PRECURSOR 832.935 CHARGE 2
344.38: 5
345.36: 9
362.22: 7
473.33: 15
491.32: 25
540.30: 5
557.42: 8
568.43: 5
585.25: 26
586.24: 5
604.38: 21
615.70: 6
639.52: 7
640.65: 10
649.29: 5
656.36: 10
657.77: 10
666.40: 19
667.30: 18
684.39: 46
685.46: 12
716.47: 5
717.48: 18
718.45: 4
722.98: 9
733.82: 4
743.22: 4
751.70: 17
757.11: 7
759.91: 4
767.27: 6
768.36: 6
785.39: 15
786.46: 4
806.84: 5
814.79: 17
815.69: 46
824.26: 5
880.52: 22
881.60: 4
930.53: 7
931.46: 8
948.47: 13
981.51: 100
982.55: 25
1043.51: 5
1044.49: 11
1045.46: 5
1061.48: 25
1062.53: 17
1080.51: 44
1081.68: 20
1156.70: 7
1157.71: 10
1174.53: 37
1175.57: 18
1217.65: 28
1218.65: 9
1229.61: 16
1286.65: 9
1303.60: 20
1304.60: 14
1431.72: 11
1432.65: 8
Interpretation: YGLNHVTYLIEQSK
Probability correct: 0.99
Modified residues: none; Elemental formula: C76H117N19O23; Calculated monoisotopic mass: 1663.8570 Da; Bond coverage: 11 of 13; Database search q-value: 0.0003; Neutral mass: 1663.855 Da
Marked peaks:
m/z 981.51: y8
m/z 684.39: b6
m/z 1080.51: y9
m/z 1174.53: b10
m/z 1217.65: y10
m/z 585.25: b5
m/z 982.55: y8+i
m/z 491.32: y4
m/z 1061.48: b9
m/z 880.52: y7
m/z 604.38: y5
m/z 1303.60: b11
m/z 1081.68: y9+i
m/z 666.40: b6-H2O or y11^2
m/z 717.48: y6
m/z 1175.57: b10+i
m/z 1062.53: b9+i
m/z 473.33: y4-H2O
m/z 785.39: b7
m/z 1304.60: b11+i
m/z 948.47: b8
m/z 685.46: b6+i
m/z 1431.72: b12
m/z 1044.49: b9-NH3
m/z 656.36: a6
m/z 1218.65: y10+i
m/z 1286.65: b11-NH3
m/z 722.98: y12^2
m/z 1432.65: b12+i
m/z 931.46: b8-NH3
m/z 557.42: a5
m/z 362.22: y3
m/z 930.53: b8-H2O
m/z 1156.70: b10-H2O
m/z 767.27: b7-H2O
m/z 716.47: b12^2
m/z 1043.51: b9-H2O
m/z 1045.46: b9-NH3+i
m/z 759.91: b13^2
m/z 718.45: y6+i
m/z 786.46: b7+i
m/z 881.60: y7+i

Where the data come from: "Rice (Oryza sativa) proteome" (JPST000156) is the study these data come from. The sample analysed here came from Oryza sativa. Recorded for this sample: material: undifferentiated cultured cells; extract: tryptic digest. Digest: trypsin. Mass spectrometer: LTQ Orbitrap. Fragment m/z values are accurate only to about 0.5.